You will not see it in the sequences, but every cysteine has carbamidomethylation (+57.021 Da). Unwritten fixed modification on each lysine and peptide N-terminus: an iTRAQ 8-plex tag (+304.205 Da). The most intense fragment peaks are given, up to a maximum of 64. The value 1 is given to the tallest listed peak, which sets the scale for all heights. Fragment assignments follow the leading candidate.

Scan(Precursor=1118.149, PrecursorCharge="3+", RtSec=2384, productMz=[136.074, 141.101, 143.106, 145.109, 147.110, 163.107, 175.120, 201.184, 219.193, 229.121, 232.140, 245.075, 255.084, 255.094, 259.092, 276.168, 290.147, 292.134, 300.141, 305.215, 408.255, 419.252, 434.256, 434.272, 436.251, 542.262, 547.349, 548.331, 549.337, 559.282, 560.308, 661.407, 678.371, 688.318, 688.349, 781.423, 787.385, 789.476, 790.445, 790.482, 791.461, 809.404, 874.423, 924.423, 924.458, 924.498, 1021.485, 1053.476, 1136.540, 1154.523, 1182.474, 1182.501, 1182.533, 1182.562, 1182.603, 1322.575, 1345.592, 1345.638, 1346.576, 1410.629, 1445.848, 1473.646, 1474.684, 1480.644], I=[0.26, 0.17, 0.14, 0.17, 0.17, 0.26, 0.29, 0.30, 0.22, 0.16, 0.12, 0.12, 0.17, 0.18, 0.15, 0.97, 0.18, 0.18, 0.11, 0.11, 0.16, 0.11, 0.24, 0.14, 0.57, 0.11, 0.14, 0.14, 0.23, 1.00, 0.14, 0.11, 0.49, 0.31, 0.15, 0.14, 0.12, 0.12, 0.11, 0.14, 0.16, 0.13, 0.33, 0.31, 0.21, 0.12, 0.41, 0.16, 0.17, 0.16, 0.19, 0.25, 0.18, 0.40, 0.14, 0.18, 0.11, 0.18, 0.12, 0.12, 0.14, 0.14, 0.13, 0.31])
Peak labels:
136.074 → imm Y
175.120 → y1
245.075 → int. DE
259.092 → int. EE
276.168 → y2
408.255 → a1
436.251 → b1
542.262 → y5-NH3
549.337 → b2
559.282 → y5
678.371 → b3
688.318 → y6
787.385 → y7
874.423 → y8
924.458 → b5
1021.485 → y9
1053.476 → b6
1136.540 → y10
1182.533 → b7
1322.575 → y12
1345.592 → b8
1473.646 → b9
1480.644 → y14
ID: MLEMDEEYQGNVEASGEDFSVEPADTR
Estimated probability: 0.99
Elemental formula: C133[13C]7H214N35[15N]O55S2; Calculated mass: 3351.4702 Da; Bonds covered: 18 of 26; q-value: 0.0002; Precursor neutral mass: 3351.425 Da; Residues whose order the peaks leave open: M4-D5, G10-E13, A14-S15, G16-E17, P23-D25

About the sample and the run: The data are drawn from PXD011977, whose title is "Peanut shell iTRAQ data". The sample was sourced from Arachis hypogaea. The sample: run type: fraction series; material: shell; extract: high-pH reversed-phase peptide fraction; itraq channels: mixed treatment conditions. Enzyme: trypsin. The mass spectrometer was TripleTOF 5600.